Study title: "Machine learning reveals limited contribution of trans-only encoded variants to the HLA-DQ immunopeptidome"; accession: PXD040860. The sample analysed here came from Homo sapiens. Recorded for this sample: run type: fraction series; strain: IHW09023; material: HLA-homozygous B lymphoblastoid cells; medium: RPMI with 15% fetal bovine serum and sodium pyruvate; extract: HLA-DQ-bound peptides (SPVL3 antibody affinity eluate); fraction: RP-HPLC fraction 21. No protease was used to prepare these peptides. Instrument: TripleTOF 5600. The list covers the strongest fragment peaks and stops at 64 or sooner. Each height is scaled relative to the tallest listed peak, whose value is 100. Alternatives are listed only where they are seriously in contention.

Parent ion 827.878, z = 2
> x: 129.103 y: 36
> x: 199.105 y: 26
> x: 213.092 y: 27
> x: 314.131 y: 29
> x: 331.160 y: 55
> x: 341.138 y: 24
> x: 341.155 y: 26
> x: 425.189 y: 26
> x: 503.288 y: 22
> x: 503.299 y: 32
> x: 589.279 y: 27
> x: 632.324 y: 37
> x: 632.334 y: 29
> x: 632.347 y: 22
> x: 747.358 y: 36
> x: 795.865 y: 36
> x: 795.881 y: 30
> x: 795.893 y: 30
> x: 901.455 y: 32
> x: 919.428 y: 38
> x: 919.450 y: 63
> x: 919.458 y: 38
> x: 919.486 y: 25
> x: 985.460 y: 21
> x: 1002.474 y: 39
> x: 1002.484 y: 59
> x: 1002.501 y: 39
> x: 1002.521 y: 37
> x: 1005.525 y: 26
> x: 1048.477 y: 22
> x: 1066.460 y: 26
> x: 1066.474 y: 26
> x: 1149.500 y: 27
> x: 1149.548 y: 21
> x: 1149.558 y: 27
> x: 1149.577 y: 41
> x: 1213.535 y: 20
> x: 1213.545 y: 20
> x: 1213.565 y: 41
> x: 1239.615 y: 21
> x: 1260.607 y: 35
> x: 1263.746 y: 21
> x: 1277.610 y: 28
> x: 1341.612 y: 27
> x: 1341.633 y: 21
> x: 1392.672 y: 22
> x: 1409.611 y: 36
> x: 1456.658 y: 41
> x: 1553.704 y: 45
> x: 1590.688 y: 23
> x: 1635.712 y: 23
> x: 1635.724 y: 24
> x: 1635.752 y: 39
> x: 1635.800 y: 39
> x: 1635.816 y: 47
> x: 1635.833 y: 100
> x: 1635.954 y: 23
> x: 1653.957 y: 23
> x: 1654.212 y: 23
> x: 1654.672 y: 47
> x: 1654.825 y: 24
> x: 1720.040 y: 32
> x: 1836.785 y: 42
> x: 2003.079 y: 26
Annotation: 503.299 (y4); 632.334 (y5 +E); 747.358 (y6 +D); 919.450 (y8 +TA); 1066.474 (y9 +M(ox)); 1213.545 (y10 +F); 1341.612 (y11 +Q); 1456.658 (y12 +D); 1553.704 (y13 +P); 199.105 (b2 +TP); 314.131 (b3 +D); 1409.611 (b12); 901.455 (y8-H2O); 1002.484 (y9-CH4SO); 1048.477 (y9-H2O); 1149.548 (y10-CH4SO); 1277.610 (y11-CH4SO)
ID: TPDQFM(ox)TADETRNL
ID confidence: almost certain, 99%
Modified residues: oxidation on M6
Chemical formula: C68H107N19O27S
Monoisotopic mass: 1653.7305 Da
Backbone bonds with an ion: 10 of 13
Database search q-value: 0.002
From protein: CD44 antigen (CD44, P16070)
Location: 720-733
Organism: Homo sapiens
Measured neutral mass: 1653.741 Da
Order taken from the database: T7-A8, T11-R12, N13-L14